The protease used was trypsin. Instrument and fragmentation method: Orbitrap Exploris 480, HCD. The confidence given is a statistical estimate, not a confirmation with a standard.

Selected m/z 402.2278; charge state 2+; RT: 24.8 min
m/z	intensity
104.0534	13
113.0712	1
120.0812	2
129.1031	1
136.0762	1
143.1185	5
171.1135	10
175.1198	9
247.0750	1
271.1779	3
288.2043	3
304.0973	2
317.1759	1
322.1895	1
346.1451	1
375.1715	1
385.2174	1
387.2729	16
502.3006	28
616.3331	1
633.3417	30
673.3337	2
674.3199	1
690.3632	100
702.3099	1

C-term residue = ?
Arginine, R.

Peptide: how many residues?
Its length is 7 residues.

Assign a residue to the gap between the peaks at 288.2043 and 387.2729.
The two peaks differ by 99.0686; this matches valine (V), residue mass 99.0684.

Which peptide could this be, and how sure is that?
LGMDVLR (high, 99%)

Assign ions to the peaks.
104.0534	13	Imm-M
113.0712	1	?
120.0812	2	?
129.1031	1	?
136.0762	1	?
143.1185	5	a2
171.1135	10	b2
175.1198	9	y1
247.0750	1	MD internal
271.1779	3	y2-NH3
288.2043	3	y2
304.0973	2	GMD internal
317.1759	1	y5^2
322.1895	1	?
346.1451	1	MDV internal
375.1715	1	?
385.2174	1	?
387.2729	16	y3
502.3006	28	y4
616.3331	1	?
633.3417	30	y5
673.3337	2	y6-NH3
674.3199	1	?
690.3632	100	y6
702.3099	1	?

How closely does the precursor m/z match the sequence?
Taking 402.2258 as the calculated m/z, the error equals +4.9 ppm.